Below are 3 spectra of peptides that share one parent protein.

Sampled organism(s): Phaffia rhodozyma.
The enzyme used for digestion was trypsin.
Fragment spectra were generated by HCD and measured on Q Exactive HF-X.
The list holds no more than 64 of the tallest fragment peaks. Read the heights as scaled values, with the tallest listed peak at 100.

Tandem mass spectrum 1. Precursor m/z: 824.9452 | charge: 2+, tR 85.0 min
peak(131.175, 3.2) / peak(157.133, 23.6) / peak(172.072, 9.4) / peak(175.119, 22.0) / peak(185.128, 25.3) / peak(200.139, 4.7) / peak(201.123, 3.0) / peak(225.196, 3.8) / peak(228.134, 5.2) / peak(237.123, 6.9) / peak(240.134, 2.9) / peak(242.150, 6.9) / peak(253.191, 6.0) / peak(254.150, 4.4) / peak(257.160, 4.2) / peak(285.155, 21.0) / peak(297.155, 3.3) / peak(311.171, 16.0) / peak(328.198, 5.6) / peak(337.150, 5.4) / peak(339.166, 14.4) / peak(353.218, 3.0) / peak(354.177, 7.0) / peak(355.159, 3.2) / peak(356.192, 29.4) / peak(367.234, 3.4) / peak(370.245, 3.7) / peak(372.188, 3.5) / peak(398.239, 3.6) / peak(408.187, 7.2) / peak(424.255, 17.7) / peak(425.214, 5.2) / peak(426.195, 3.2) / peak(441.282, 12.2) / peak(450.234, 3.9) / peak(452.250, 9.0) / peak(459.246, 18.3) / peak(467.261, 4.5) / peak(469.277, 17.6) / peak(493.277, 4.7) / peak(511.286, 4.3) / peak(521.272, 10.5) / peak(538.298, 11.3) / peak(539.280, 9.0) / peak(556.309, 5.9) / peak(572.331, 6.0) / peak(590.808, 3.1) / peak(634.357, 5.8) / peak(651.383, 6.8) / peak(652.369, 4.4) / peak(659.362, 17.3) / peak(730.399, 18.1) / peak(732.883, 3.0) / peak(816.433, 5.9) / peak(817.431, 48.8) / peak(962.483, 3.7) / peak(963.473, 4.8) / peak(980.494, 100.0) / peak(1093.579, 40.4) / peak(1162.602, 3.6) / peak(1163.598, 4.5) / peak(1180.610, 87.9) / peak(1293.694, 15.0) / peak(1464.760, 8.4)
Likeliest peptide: ALGNLSIYSASIFHR
Conf.: very high
Could also be: n/a
Peaks accounted for:
157.133	a2
172.072	int GN
175.119	y1
185.128	b2
200.139	int NL-CO
201.123	int LS
228.134	int NL
242.150	b3
285.155	int LGN
328.198	a4
339.166	b4-NH3
356.192	b4
372.188	int GNLS
398.239	int LGNL
441.282	a5
452.250	b5-NH3
459.246	y3
469.277	b5
538.298	b6-H2O
539.280	b6-NH3
556.309	b6
572.331	y4
590.808	y10^2
651.383	b7-H2O
652.369	b7-NH3
659.362	y5
730.399	y6
732.883	y13^2
816.433	parent-NH3^2
817.431	y7
962.483	y8-H2O
963.473	y8-NH3
980.494	y8
1093.579	y9
1162.602	y10-H2O
1163.598	y10-H2O M+1
1180.610	y10
1293.694	y11
1464.760	y13

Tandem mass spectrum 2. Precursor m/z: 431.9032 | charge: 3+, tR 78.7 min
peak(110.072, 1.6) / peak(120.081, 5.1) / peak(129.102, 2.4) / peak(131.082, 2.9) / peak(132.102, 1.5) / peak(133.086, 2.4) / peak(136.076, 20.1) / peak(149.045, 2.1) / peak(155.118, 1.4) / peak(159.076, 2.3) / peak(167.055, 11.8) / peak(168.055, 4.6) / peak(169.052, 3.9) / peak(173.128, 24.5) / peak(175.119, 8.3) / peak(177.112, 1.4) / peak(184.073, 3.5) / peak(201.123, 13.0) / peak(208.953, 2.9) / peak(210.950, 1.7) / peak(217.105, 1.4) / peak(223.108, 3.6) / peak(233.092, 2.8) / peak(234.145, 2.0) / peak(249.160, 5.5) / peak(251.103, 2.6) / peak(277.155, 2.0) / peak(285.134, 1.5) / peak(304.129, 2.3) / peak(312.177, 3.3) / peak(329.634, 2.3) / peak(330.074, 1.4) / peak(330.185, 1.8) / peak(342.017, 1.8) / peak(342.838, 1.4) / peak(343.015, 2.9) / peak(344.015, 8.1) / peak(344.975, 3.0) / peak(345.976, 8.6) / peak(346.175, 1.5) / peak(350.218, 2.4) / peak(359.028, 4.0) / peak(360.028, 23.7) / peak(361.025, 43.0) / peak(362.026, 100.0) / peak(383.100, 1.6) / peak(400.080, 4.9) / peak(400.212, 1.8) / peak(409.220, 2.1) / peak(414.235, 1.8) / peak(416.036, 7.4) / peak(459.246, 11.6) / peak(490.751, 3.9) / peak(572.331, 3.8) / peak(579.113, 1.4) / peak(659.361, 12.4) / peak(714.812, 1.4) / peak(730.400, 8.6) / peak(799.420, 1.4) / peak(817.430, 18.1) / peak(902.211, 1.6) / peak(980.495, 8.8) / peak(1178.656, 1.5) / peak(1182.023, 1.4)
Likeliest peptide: LSIYSASIFHR
Conf.: very high
Could also be: n/a
Peaks accounted for:
110.072	imm. H
120.081	imm. F
136.076	imm. Y
173.128	a2
175.119	y1
201.123	b2
312.177	y2
330.185	y5^2
400.212	y7-H2O^2
409.220	y7^2
459.246	y3
490.751	y8^2
572.331	y4
659.361	y5
730.400	y6
799.420	y7-H2O
817.430	y7
980.495	y8

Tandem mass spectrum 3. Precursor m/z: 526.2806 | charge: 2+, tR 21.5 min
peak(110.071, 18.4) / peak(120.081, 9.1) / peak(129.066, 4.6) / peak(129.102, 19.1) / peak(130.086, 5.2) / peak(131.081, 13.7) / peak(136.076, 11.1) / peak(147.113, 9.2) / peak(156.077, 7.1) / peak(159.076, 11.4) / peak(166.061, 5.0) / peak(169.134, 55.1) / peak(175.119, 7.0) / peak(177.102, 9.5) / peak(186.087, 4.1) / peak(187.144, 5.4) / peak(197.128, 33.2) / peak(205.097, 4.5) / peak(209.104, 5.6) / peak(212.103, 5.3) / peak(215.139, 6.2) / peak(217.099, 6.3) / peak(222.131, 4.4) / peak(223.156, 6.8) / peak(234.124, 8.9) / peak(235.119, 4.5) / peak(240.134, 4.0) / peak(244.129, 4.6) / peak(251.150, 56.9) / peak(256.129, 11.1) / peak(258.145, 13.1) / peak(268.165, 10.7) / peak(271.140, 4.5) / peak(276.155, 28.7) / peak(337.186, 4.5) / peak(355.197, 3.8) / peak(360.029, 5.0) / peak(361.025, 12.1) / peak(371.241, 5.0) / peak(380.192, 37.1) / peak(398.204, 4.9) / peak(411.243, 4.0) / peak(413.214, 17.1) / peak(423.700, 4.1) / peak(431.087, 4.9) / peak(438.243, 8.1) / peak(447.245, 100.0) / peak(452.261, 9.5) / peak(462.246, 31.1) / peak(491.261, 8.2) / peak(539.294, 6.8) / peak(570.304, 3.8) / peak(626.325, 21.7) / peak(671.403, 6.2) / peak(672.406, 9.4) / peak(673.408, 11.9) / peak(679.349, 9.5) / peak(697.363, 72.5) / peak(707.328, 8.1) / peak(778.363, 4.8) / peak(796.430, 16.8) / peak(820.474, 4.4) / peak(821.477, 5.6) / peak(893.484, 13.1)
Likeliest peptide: SAPVASSPAHK
Conf.: very high
Could also be: n/a
Peaks accounted for:
110.071	imm. H
129.102	y1-H2O
130.086	y1-NH3
131.081	a2
147.113	y1
159.076	b2
240.134	int VAS-H2O
256.129	b3
258.145	int VAS
268.165	int APV
337.186	b4-H2O
355.197	b4
438.243	y9-H2O^2
447.245	y9^2
452.261	y4
539.294	y5
626.325	y6
796.430	y8
893.484	y9

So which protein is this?
Voltage-dependent ion-selective channel (A0A0F7SW09).

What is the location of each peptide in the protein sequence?
ALGNLSIYSASIFHR (185-199), LSIYSASIFHR (189-199), SAPVASSPAHK (271-281).

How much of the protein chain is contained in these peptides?
The peptides include 26 of the 1167 residues of the protein (2%).